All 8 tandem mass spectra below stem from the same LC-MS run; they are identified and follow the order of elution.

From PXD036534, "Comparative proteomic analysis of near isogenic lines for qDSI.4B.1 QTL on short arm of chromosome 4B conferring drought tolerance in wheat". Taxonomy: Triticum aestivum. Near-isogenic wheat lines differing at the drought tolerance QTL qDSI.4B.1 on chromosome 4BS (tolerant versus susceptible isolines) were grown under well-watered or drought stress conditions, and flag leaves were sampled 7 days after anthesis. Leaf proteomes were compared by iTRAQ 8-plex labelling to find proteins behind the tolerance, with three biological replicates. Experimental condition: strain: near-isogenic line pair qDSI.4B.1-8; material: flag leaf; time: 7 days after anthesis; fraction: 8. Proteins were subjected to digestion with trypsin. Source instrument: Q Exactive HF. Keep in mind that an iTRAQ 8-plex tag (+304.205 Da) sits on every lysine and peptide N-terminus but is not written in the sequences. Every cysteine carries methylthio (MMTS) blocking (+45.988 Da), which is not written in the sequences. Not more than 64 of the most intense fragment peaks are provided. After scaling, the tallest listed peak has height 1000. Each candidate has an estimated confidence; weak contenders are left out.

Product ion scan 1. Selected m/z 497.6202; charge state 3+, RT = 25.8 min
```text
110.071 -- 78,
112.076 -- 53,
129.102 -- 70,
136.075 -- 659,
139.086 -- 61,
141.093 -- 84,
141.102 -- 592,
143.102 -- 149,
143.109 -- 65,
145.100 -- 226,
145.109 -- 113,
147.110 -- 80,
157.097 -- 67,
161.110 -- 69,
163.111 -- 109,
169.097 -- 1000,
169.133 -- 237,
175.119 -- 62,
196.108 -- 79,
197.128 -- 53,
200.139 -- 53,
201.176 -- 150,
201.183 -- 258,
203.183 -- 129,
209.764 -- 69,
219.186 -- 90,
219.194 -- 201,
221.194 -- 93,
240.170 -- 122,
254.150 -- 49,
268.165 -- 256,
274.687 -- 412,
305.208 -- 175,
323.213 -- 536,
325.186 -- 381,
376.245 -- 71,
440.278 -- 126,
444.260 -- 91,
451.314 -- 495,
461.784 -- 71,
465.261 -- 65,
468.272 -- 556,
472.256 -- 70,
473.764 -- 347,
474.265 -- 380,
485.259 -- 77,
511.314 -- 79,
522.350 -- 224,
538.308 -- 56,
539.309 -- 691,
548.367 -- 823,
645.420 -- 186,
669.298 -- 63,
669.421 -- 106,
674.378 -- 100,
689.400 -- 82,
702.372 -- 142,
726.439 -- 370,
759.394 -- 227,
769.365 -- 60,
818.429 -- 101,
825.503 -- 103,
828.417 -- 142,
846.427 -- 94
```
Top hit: YAYGSPPK
Confidence: 99%
Peaks accounted for:
```text
110.071 -- 78 "?",
112.076 -- 53 "?",
129.102 -- 70 "?",
136.075 -- 659 "imm. Y",
139.086 -- 61 "?",
141.093 -- 84 "?",
141.102 -- 592 "?",
143.102 -- 149 "?",
143.109 -- 65 "?",
145.100 -- 226 "?",
145.109 -- 113 "?",
147.110 -- 80 "?",
157.097 -- 67 "?",
161.110 -- 69 "?",
163.111 -- 109 "?",
169.097 -- 1000 "?",
169.133 -- 237 "?",
175.119 -- 62 "?",
196.108 -- 79 "?",
197.128 -- 53 "?",
200.139 -- 53 "?",
201.176 -- 150 "?",
201.183 -- 258 "?",
203.183 -- 129 "?",
209.764 -- 69 "?",
219.186 -- 90 "?",
219.194 -- 201 "?",
221.194 -- 93 "?",
240.170 -- 122 "?",
254.150 -- 49 "?",
268.165 -- 256 "?",
274.687 -- 412 "y2 2+",
305.208 -- 175 "whole tag",
323.213 -- 536 "y3 2+",
325.186 -- 381 "?",
376.245 -- 71 "?",
440.278 -- 126 "a1",
444.260 -- 91 "?",
451.314 -- 495 "y1",
461.784 -- 71 "?",
465.261 -- 65 "?",
468.272 -- 556 "b1",
472.256 -- 70 "?",
473.764 -- 347 "?",
474.265 -- 380 "?",
485.259 -- 77 "?",
511.314 -- 79 "a2",
522.350 -- 224 "?",
538.308 -- 56 "?",
539.309 -- 691 "b2",
548.367 -- 823 "y2",
645.420 -- 186 "y3",
669.298 -- 63 "?",
669.421 -- 106 "?",
674.378 -- 100 "a3",
689.400 -- 82 "?",
702.372 -- 142 "b3",
726.439 -- 370 "?",
759.394 -- 227 "b4",
769.365 -- 60 "?",
818.429 -- 101 "a5",
825.503 -- 103 "?",
828.417 -- 142 "b5-H2O",
846.427 -- 94 "b5"
```

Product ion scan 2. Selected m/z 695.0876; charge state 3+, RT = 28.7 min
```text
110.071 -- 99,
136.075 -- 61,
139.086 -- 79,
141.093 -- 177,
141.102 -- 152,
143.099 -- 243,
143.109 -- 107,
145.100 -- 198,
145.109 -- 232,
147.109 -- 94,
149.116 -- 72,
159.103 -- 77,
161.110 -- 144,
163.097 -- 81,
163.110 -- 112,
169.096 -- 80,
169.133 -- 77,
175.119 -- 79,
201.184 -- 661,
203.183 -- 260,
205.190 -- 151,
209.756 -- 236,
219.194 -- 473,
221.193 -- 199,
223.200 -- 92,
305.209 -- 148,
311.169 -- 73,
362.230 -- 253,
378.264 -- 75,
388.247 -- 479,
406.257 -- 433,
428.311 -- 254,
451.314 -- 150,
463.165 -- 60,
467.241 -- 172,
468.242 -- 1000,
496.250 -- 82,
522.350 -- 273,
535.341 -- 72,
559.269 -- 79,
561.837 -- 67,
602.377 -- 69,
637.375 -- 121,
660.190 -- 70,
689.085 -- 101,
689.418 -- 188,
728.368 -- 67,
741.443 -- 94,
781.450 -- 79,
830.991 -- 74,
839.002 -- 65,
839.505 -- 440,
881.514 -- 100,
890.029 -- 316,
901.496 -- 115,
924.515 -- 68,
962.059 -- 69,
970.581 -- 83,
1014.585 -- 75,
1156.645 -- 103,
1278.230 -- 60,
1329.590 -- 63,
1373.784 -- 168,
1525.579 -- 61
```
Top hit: TPVNNALKDAK
Confidence: 90%
Peaks accounted for:
```text
110.071 -- 99 "?",
136.075 -- 61 "?",
139.086 -- 79 "?",
141.093 -- 177 "?",
141.102 -- 152 "?",
143.099 -- 243 "?",
143.109 -- 107 "?",
145.100 -- 198 "?",
145.109 -- 232 "?",
147.109 -- 94 "?",
149.116 -- 72 "?",
159.103 -- 77 "?",
161.110 -- 144 "?",
163.097 -- 81 "?",
163.110 -- 112 "?",
169.096 -- 80 "?",
169.133 -- 77 "?",
175.119 -- 79 "?",
201.184 -- 661 "?",
203.183 -- 260 "?",
205.190 -- 151 "?",
209.756 -- 236 "?",
219.194 -- 473 "?",
221.193 -- 199 "?",
223.200 -- 92 "?",
305.209 -- 148 "whole tag",
311.169 -- 73 "int. PVN",
362.230 -- 253 "?",
378.264 -- 75 "a1",
388.247 -- 479 "?",
406.257 -- 433 "b1",
428.311 -- 254 "?",
451.314 -- 150 "y1",
463.165 -- 60 "?",
467.241 -- 172 "?",
468.242 -- 1000 "?",
496.250 -- 82 "int. PVNNA",
522.350 -- 273 "y2",
535.341 -- 72 "y4 2+",
559.269 -- 79 "?",
561.837 -- 67 "?",
602.377 -- 69 "b3",
637.375 -- 121 "y3",
660.190 -- 70 "?",
689.085 -- 101 "parent-H2O 3+",
689.418 -- 188 "parent-NH3 3+",
728.368 -- 67 "?",
741.443 -- 94 "y8 2+",
781.450 -- 79 "b9 2+",
830.991 -- 74 "y10-NH3 2+",
839.002 -- 65 "?",
839.505 -- 440 "y10 2+",
881.514 -- 100 "?",
890.029 -- 316 "?",
901.496 -- 115 "b6",
924.515 -- 68 "?",
962.059 -- 69 "?",
970.581 -- 83 "?",
1014.585 -- 75 "b7",
1156.645 -- 103 "?",
1278.230 -- 60 "?",
1329.590 -- 63 "?",
1373.784 -- 168 "?",
1525.579 -- 61 "?"
```

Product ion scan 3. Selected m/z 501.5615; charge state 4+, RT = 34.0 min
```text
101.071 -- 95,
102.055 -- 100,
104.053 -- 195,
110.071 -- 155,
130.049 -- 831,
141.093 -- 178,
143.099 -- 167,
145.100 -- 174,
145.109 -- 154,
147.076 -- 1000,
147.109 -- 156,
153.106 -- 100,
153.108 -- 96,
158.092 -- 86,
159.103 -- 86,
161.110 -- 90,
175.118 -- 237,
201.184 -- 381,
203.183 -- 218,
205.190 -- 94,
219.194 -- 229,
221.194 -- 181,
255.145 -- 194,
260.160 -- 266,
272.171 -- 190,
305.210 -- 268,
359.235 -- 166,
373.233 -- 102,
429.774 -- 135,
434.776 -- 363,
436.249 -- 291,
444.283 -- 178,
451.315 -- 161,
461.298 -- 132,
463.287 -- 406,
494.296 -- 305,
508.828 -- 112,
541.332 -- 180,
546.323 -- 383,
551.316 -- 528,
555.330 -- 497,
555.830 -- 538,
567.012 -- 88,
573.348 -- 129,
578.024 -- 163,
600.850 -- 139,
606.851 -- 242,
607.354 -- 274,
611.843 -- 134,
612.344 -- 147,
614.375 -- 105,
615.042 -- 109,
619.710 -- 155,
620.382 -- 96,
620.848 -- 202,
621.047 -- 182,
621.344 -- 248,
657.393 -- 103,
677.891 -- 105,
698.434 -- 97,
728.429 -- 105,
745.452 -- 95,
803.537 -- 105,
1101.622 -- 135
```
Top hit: RVNALENVVKPR
Confidence: 99%
Peaks accounted for:
```text
101.071 -- 95 "?",
102.055 -- 100 "imm. E",
104.053 -- 195 "?",
110.071 -- 155 "?",
130.049 -- 831 "?",
141.093 -- 178 "?",
143.099 -- 167 "?",
145.100 -- 174 "?",
145.109 -- 154 "?",
147.076 -- 1000 "?",
147.109 -- 156 "?",
153.106 -- 100 "?",
153.108 -- 96 "?",
158.092 -- 86 "y1-NH3",
159.103 -- 86 "?",
161.110 -- 90 "?",
175.118 -- 237 "y1",
201.184 -- 381 "?",
203.183 -- 218 "?",
205.190 -- 94 "?",
219.194 -- 229 "?",
221.194 -- 181 "?",
255.145 -- 194 "y2-NH3",
260.160 -- 266 "?",
272.171 -- 190 "y2",
305.210 -- 268 "whole tag",
359.235 -- 166 "?",
373.233 -- 102 "b4 2+",
429.774 -- 135 "b5 2+",
434.776 -- 363 "?",
436.249 -- 291 "?",
444.283 -- 178 "?",
451.315 -- 161 "?",
461.298 -- 132 "?",
463.287 -- 406 "?",
494.296 -- 305 "b6 2+",
508.828 -- 112 "y6 2+",
541.332 -- 180 "?",
546.323 -- 383 "?",
551.316 -- 528 "b7 2+",
555.330 -- 497 "?",
555.830 -- 538 "?",
567.012 -- 88 "?",
573.348 -- 129 "y7 2+",
578.024 -- 163 "b10 3+",
600.850 -- 139 "b8 2+",
606.851 -- 242 "?",
607.354 -- 274 "?",
611.843 -- 134 "?",
612.344 -- 147 "?",
614.375 -- 105 "?",
615.042 -- 109 "?",
619.710 -- 155 "?",
620.382 -- 96 "?",
620.848 -- 202 "?",
621.047 -- 182 "?",
621.344 -- 248 "?",
657.393 -- 103 "b3-NH3",
677.891 -- 105 "?",
698.434 -- 97 "?",
728.429 -- 105 "b4-NH3",
745.452 -- 95 "b4",
803.537 -- 105 "y4",
1101.622 -- 135 "b7"
```

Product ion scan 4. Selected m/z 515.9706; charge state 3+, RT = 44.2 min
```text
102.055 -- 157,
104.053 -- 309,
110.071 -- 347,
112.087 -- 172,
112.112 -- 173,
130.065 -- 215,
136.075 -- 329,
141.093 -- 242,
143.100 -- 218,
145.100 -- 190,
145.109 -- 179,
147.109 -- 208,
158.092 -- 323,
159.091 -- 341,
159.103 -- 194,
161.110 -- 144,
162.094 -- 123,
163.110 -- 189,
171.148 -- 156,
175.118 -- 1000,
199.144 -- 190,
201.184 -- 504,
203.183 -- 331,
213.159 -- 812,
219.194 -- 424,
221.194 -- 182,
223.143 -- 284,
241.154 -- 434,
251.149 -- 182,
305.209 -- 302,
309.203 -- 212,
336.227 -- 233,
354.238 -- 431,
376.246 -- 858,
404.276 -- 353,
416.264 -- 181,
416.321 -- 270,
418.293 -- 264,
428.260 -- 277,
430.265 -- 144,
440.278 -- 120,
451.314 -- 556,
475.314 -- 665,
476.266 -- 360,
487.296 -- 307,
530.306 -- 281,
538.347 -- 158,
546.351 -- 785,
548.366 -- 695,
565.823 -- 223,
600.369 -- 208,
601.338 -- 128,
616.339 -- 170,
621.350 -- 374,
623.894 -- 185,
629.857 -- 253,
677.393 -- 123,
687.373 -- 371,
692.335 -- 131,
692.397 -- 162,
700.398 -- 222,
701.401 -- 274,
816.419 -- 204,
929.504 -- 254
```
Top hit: VGRLEAEAAGLR
Confidence: 99%
Peaks accounted for:
```text
102.055 -- 157 "imm. E",
104.053 -- 309 "?",
110.071 -- 347 "?",
112.087 -- 172 "imm. R-NH3",
112.112 -- 173 "?",
130.065 -- 215 "?",
136.075 -- 329 "?",
141.093 -- 242 "?",
143.100 -- 218 "?",
145.100 -- 190 "?",
145.109 -- 179 "?",
147.109 -- 208 "?",
158.092 -- 323 "y1-NH3",
159.091 -- 341 "?",
159.103 -- 194 "?",
161.110 -- 144 "?",
162.094 -- 123 "?",
163.110 -- 189 "?",
171.148 -- 156 "?",
175.118 -- 1000 "y1",
199.144 -- 190 "?",
201.184 -- 504 "?",
203.183 -- 331 "?",
213.159 -- 812 "?",
219.194 -- 424 "?",
221.194 -- 182 "?",
223.143 -- 284 "?",
241.154 -- 434 "?",
251.149 -- 182 "?",
305.209 -- 302 "whole tag",
309.203 -- 212 "b3 2+",
336.227 -- 233 "?",
354.238 -- 431 "?",
376.246 -- 858 "?",
404.276 -- 353 "b1",
416.264 -- 181 "y4",
416.321 -- 270 "?",
418.293 -- 264 "?",
428.260 -- 277 "?",
430.265 -- 144 "b5 2+",
440.278 -- 120 "?",
451.314 -- 556 "?",
475.314 -- 665 "?",
476.266 -- 360 "?",
487.296 -- 307 "y5",
530.306 -- 281 "b7 2+",
538.347 -- 158 "?",
546.351 -- 785 "?",
548.366 -- 695 "?",
565.823 -- 223 "b8 2+",
600.369 -- 208 "b3-NH3",
601.338 -- 128 "b9 2+",
616.339 -- 170 "y6",
621.350 -- 374 "b10-NH3 2+",
623.894 -- 185 "?",
629.857 -- 253 "b10 2+",
677.393 -- 123 "b11-H2O 2+",
687.373 -- 371 "y7",
692.335 -- 131 "?",
692.397 -- 162 "?",
700.398 -- 222 "?",
701.401 -- 274 "?",
816.419 -- 204 "y8",
929.504 -- 254 "y9"
```

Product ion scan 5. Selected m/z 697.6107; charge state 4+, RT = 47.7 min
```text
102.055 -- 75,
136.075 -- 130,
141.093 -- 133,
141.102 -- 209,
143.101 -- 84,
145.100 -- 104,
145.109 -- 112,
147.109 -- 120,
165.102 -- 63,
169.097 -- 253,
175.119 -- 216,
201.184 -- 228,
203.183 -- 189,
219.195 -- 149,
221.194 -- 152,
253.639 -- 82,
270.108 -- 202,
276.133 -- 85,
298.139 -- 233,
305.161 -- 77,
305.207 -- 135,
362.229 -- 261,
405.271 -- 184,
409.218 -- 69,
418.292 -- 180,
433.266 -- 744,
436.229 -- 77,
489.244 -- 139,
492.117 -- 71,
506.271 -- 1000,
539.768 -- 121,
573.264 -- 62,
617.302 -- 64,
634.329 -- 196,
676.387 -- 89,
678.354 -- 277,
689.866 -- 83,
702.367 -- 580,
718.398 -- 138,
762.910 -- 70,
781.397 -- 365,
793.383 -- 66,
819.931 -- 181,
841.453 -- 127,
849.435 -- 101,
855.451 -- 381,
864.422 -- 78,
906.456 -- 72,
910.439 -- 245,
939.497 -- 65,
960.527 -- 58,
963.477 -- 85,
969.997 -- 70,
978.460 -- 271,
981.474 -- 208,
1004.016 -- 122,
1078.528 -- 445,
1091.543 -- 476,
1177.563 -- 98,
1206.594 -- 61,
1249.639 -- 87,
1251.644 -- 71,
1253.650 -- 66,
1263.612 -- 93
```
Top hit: GAPGDFGGEKGGAPAEFQPSFR
Confidence: 99%
Peaks accounted for:
```text
102.055 -- 75 "imm. E",
136.075 -- 130 "?",
141.093 -- 133 "?",
141.102 -- 209 "int. AP-CO",
143.101 -- 84 "?",
145.100 -- 104 "?",
145.109 -- 112 "?",
147.109 -- 120 "?",
165.102 -- 63 "?",
169.097 -- 253 "int. AP",
175.119 -- 216 "y1",
201.184 -- 228 "?",
203.183 -- 189 "?",
219.195 -- 149 "?",
221.194 -- 152 "?",
253.639 -- 82 "y4 2+",
270.108 -- 202 "int. PGD",
276.133 -- 85 "int. FQ",
298.139 -- 233 "int. PAE",
305.161 -- 77 "y2-NH3",
305.207 -- 135 "?",
362.229 -- 261 "b1",
405.271 -- 184 "a2",
409.218 -- 69 "y3",
418.292 -- 180 "?",
433.266 -- 744 "b2",
436.229 -- 77 "?",
489.244 -- 139 "y4-NH3",
492.117 -- 71 "?",
506.271 -- 1000 "y4",
539.768 -- 121 "y9 2+",
573.264 -- 62 "int. PAEFQ",
617.302 -- 64 "y5-NH3",
634.329 -- 196 "y5",
676.387 -- 89 "int. GGEK",
678.354 -- 277 "?",
689.866 -- 83 "?",
702.367 -- 580 "b5",
718.398 -- 138 "?",
762.910 -- 70 "b10 2+",
781.397 -- 365 "y6",
793.383 -- 66 "?",
819.931 -- 181 "b12 2+",
841.453 -- 127 "?",
849.435 -- 101 "b6",
855.451 -- 381 "b13 2+",
864.422 -- 78 "?",
906.456 -- 72 "b7",
910.439 -- 245 "y7",
939.497 -- 65 "b15 2+",
960.527 -- 58 "?",
963.477 -- 85 "b8",
969.997 -- 70 "y16 2+",
978.460 -- 271 "?",
981.474 -- 208 "y8",
1004.016 -- 122 "b16 2+",
1078.528 -- 445 "y9",
1091.543 -- 476 "?",
1177.563 -- 98 "?",
1206.594 -- 61 "y11",
1249.639 -- 87 "?",
1251.644 -- 71 "?",
1253.650 -- 66 "?",
1263.612 -- 93 "y12"
```

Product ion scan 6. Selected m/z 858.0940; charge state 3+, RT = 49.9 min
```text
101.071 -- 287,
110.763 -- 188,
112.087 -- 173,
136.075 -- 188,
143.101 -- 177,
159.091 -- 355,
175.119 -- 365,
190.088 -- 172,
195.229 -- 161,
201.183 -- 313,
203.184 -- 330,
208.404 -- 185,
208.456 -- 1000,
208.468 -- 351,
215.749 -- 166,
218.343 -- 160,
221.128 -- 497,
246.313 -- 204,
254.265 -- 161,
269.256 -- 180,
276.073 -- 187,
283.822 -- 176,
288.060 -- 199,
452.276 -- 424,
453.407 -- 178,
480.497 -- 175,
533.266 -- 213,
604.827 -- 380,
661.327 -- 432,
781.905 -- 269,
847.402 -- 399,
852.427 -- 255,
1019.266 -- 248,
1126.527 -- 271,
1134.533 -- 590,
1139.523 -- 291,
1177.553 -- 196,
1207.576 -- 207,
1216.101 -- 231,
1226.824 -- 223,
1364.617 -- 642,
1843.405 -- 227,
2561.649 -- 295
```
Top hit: FITREQEPEQYWQTAGER
Confidence: 90%
Peaks accounted for:
```text
101.071 -- 287 "imm. Q",
110.763 -- 188 "?",
112.087 -- 173 "imm. R-NH3",
136.075 -- 188 "imm. Y",
143.101 -- 177 "?",
159.091 -- 355 "imm. W",
175.119 -- 365 "y1",
190.088 -- 172 "?",
195.229 -- 161 "?",
201.183 -- 313 "?",
203.184 -- 330 "?",
208.404 -- 185 "?",
208.456 -- 1000 "?",
208.468 -- 351 "?",
215.749 -- 166 "?",
218.343 -- 160 "?",
221.128 -- 497 "?",
246.313 -- 204 "?",
254.265 -- 161 "?",
269.256 -- 180 "?",
276.073 -- 187 "?",
283.822 -- 176 "?",
288.060 -- 199 "?",
452.276 -- 424 "b1",
453.407 -- 178 "?",
480.497 -- 175 "?",
533.266 -- 213 "y5",
604.827 -- 380 "b7 2+",
661.327 -- 432 "y6",
781.905 -- 269 "b10 2+",
847.402 -- 399 "y7",
852.427 -- 255 "parent-NH3 3+",
1019.266 -- 248 "?",
1126.527 -- 271 "?",
1134.533 -- 590 "?",
1139.523 -- 291 "?",
1177.553 -- 196 "?",
1207.576 -- 207 "?",
1216.101 -- 231 "?",
1226.824 -- 223 "?",
1364.617 -- 642 "y11",
1843.405 -- 227 "?",
2561.649 -- 295 "?"
```

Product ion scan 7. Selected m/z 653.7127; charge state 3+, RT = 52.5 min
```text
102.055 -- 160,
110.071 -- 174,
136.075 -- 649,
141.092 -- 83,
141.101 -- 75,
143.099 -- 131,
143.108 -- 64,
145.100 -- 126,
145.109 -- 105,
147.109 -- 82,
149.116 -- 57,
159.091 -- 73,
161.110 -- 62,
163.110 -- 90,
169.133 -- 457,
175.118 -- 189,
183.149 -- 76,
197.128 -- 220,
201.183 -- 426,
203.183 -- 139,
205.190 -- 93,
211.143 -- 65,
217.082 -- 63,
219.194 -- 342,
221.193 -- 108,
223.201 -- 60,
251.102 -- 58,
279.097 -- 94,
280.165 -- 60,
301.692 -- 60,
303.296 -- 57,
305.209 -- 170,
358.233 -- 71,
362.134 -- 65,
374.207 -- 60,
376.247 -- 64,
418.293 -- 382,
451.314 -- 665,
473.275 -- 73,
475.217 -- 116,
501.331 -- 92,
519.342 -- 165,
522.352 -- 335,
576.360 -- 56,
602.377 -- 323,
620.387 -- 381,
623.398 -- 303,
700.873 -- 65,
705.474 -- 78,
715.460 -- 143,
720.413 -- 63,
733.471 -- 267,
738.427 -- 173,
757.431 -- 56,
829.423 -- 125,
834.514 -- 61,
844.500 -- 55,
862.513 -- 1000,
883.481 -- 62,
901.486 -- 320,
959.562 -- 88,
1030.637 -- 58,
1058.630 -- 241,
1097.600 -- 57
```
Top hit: LTTIEPVYDTAK
Confidence: 99%
Peaks accounted for:
```text
102.055 -- 160 "imm. E",
110.071 -- 174 "?",
136.075 -- 649 "imm. Y",
141.092 -- 83 "?",
141.101 -- 75 "?",
143.099 -- 131 "?",
143.108 -- 64 "?",
145.100 -- 126 "?",
145.109 -- 105 "?",
147.109 -- 82 "?",
149.116 -- 57 "?",
159.091 -- 73 "?",
161.110 -- 62 "?",
163.110 -- 90 "?",
169.133 -- 457 "int. PV-CO",
175.118 -- 189 "?",
183.149 -- 76 "?",
197.128 -- 220 "int. PV",
201.183 -- 426 "?",
203.183 -- 139 "?",
205.190 -- 93 "?",
211.143 -- 65 "?",
217.082 -- 63 "int. DT",
219.194 -- 342 "?",
221.193 -- 108 "?",
223.201 -- 60 "?",
251.102 -- 58 "int. YD-CO",
279.097 -- 94 "int. YD",
280.165 -- 60 "?",
301.692 -- 60 "?",
303.296 -- 57 "?",
305.209 -- 170 "whole tag",
358.233 -- 71 "?",
362.134 -- 65 "?",
374.207 -- 60 "?",
376.247 -- 64 "?",
418.293 -- 382 "b1",
451.314 -- 665 "y1",
473.275 -- 73 "?",
475.217 -- 116 "int. PVYD",
501.331 -- 92 "b2-H2O",
519.342 -- 165 "b2",
522.352 -- 335 "y2",
576.360 -- 56 "?",
602.377 -- 323 "b3-H2O",
620.387 -- 381 "b3",
623.398 -- 303 "y3",
700.873 -- 65 "?",
705.474 -- 78 "a4",
715.460 -- 143 "b4-H2O",
720.413 -- 63 "y4-H2O",
733.471 -- 267 "b4",
738.427 -- 173 "y4",
757.431 -- 56 "?",
829.423 -- 125 "?",
834.514 -- 61 "a5",
844.500 -- 55 "b5-H2O",
862.513 -- 1000 "b5",
883.481 -- 62 "y5-H2O",
901.486 -- 320 "y5",
959.562 -- 88 "b6",
1030.637 -- 58 "a7",
1058.630 -- 241 "b7",
1097.600 -- 57 "y7"
```

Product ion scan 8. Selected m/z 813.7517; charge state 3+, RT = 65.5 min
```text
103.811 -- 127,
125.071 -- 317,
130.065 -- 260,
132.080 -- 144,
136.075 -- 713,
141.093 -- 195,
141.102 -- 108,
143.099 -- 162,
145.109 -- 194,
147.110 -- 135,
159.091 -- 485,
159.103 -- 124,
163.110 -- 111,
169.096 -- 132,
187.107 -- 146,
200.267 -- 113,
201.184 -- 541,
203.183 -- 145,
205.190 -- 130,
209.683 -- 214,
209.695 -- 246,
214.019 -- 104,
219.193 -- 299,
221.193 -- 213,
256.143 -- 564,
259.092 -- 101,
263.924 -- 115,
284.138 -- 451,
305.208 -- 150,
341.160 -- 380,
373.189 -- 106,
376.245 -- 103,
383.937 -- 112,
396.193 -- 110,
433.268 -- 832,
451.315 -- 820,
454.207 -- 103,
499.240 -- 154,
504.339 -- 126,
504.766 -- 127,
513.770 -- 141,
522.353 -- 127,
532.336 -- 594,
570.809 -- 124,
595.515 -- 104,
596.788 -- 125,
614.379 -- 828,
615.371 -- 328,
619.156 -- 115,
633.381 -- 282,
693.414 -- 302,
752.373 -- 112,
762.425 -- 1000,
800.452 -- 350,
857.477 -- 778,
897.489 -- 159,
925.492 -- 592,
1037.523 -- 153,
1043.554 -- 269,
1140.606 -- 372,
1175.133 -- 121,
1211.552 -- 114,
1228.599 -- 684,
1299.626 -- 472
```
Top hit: QVTEYTSDAPWGWYK
Confidence: 99%
Peaks accounted for:
```text
103.811 -- 127 "?",
125.071 -- 317 "?",
130.065 -- 260 "?",
132.080 -- 144 "?",
136.075 -- 713 "imm. Y",
141.093 -- 195 "?",
141.102 -- 108 "int. AP-CO",
143.099 -- 162 "?",
145.109 -- 194 "?",
147.110 -- 135 "?",
159.091 -- 485 "imm. W",
159.103 -- 124 "?",
163.110 -- 111 "?",
169.096 -- 132 "int. AP",
187.107 -- 146 "?",
200.267 -- 113 "?",
201.184 -- 541 "?",
203.183 -- 145 "?",
205.190 -- 130 "?",
209.683 -- 214 "?",
209.695 -- 246 "?",
214.019 -- 104 "?",
219.193 -- 299 "?",
221.193 -- 213 "?",
256.143 -- 564 "int. PW-CO",
259.092 -- 101 "?",
263.924 -- 115 "?",
284.138 -- 451 "int. PW",
305.208 -- 150 "whole tag",
341.160 -- 380 "int. PWG",
373.189 -- 106 "?",
376.245 -- 103 "?",
383.937 -- 112 "?",
396.193 -- 110 "?",
433.268 -- 832 "b1",
451.315 -- 820 "y1",
454.207 -- 103 "?",
499.240 -- 154 "?",
504.339 -- 126 "a2",
504.766 -- 127 "?",
513.770 -- 141 "y5-NH3 2+",
522.353 -- 127 "?",
532.336 -- 594 "b2",
570.809 -- 124 "y6 2+",
595.515 -- 104 "?",
596.788 -- 125 "?",
614.379 -- 828 "y2",
615.371 -- 328 "b3-H2O",
619.156 -- 115 "?",
633.381 -- 282 "b3",
693.414 -- 302 "?",
752.373 -- 112 "?",
762.425 -- 1000 "b4",
800.452 -- 350 "y3",
857.477 -- 778 "y4",
897.489 -- 159 "a5",
925.492 -- 592 "b5",
1037.523 -- 153 "?",
1043.554 -- 269 "y5",
1140.606 -- 372 "y6",
1175.133 -- 121 "?",
1211.552 -- 114 "b8-NH3",
1228.599 -- 684 "b8",
1299.626 -- 472 "b9"
```